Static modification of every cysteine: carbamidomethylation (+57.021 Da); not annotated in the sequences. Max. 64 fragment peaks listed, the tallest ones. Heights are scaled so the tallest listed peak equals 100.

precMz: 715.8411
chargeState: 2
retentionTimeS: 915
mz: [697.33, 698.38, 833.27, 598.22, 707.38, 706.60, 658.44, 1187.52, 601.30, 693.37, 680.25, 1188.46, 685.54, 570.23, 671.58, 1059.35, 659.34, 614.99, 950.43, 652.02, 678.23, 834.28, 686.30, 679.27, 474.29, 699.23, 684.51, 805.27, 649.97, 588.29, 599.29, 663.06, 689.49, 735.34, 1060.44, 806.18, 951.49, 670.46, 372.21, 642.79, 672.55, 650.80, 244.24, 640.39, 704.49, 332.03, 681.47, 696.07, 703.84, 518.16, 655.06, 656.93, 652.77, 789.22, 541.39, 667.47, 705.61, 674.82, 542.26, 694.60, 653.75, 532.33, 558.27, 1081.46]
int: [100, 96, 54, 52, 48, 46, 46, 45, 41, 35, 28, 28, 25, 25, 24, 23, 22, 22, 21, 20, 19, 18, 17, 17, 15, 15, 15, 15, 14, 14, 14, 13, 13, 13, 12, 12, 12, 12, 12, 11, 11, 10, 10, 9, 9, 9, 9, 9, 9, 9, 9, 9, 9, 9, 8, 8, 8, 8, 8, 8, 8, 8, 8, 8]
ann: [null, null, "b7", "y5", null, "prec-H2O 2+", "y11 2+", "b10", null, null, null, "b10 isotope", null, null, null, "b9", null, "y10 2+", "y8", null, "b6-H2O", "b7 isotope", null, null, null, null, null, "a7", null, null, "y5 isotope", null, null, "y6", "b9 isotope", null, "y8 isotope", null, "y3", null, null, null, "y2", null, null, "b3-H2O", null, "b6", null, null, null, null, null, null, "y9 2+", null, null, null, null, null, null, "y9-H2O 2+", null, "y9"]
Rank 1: DSFMSQHPEKPK (confidence 0.99)
Modifications: none | Elemental formula: C62H95N17O20S | Precursor mass error: +1.2 ppm | Backbone bonds with an ion: 8 of 11 | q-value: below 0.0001 | From protein: Platelet-derived growth factor receptor alpha (Pdgfra, P26618) | Protein's organism: Mus musculus

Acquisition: Material from Mus musculus was analysed. Experimental condition: material: pulmonary artery smooth muscle cells; genotype: BMPR2 mutant, PERK conditional knockout; treatment: hypoxia. The digest was prepared with trypsin. Measured on Orbitrap Fusion ETD. Expect fragment mass errors of up to 0.5 m/z.